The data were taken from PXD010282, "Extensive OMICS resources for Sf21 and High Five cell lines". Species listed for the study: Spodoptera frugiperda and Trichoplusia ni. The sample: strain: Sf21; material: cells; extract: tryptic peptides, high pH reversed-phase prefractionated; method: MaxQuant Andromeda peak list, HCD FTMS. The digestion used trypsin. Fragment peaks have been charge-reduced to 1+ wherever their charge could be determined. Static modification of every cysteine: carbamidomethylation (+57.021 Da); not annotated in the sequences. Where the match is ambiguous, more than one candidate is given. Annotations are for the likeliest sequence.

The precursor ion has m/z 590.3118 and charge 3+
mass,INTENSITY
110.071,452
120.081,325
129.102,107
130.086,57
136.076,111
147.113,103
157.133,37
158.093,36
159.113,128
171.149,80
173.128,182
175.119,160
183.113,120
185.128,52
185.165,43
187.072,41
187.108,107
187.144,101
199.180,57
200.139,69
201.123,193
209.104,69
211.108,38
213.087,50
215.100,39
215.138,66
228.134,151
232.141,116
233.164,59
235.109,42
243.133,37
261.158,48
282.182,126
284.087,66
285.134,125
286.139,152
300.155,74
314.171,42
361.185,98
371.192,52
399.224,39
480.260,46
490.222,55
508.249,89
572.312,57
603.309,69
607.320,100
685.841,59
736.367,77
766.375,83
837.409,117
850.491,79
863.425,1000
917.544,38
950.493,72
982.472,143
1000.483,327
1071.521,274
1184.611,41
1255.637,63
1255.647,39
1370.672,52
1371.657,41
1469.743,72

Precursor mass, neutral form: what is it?
The neutral mass is 1767.914 Da, from (m/z − 1.00728) × 3.

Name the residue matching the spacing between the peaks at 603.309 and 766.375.
Between the peaks lies a gap of 163.066, matching tyrosine (Y), for which the residue mass is 163.063.

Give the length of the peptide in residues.
16 residues.

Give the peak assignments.
110.071 -> imm. H | 136.076 -> imm. Y | 157.133 -> internal AL-CO | 158.093 -> y1-NH3 | 159.113 -> internal SV-CO | 173.128 -> a2 | 175.119 -> y1 | 183.113 -> b2-H2O | 185.128 -> internal AL | 187.072 -> internal DA | 187.108 -> internal SV | 201.123 -> b2 | 209.104 -> internal AH | 215.138 -> internal LE-CO | 232.141 -> y2 | 243.133 -> internal LE | 282.182 -> b3-H2O | 286.139 -> internal VDA | 300.155 -> internal DAL | 314.171 -> internal VVD | 361.185 -> y3 | 371.192 -> internal DALA | 399.224 -> internal VDAL | 490.222 -> y4 | 603.309 -> y5 | 685.841 -> y12++ | 766.375 -> y6 | 863.425 -> y7 | 982.472 -> y8-H2O | 1000.483 -> y8 | 1071.521 -> y9 | 1184.611 -> y10 | 1255.647 -> y11 | 1370.672 -> y12 | 1469.743 -> y13

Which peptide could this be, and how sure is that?
ISVVDALAHPYLEEGR, 0.99

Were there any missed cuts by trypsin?
No missed sites.

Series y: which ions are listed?
y1, y2, y3, y4, y5, y6, y7, y8, y9, y10, y11, y12 and y13.